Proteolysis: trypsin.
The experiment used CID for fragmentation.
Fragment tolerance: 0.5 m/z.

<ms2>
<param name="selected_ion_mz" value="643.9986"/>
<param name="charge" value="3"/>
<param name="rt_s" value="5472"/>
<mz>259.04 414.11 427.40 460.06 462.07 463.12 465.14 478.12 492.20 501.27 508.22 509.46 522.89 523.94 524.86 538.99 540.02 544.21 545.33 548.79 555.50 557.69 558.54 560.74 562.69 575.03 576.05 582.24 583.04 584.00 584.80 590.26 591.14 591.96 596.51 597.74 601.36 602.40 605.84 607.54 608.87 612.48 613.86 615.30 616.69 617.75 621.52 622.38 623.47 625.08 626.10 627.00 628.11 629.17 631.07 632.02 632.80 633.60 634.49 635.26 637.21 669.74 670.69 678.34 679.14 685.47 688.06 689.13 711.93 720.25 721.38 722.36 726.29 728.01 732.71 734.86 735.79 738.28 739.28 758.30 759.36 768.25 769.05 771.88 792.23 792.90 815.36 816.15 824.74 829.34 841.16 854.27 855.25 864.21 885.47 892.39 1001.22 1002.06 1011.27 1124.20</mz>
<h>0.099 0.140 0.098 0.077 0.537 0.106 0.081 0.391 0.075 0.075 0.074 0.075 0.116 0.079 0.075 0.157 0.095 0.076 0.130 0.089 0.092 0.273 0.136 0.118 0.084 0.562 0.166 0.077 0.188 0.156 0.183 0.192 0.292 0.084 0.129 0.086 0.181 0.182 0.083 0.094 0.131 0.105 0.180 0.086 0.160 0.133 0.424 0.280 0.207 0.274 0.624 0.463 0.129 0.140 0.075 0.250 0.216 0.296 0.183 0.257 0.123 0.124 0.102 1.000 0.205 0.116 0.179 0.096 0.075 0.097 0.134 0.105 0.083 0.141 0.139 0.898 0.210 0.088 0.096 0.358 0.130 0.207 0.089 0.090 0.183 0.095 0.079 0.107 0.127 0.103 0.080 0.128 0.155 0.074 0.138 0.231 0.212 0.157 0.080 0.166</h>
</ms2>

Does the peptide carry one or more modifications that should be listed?
No, none.

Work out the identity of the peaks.
- 462.07: y4
- 575.03: y5
- 688.06: y6
- 816.15: y7
- 465.14: y8++
- 768.25: y13++
- 854.27: b8
- 1001.22: b9
- 501.27: b9++
- 557.69: b10++
- 621.52: b11++
- 678.34: b12++
- 734.86: b13++
- 792.23: b14++
- 492.20: b9-H2O++
- 463.12: y4 isotope
- 576.05: y5 isotope
- 689.13: y6 isotope
- 1002.06: b9 isotope

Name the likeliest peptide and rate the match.
AHADVFNVFLQILDDGR
Confidence: 99%

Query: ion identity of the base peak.
The peak at m/z 678.34 is b12++: the first 12 residues (AHADVFNVFLQI), charge 2+.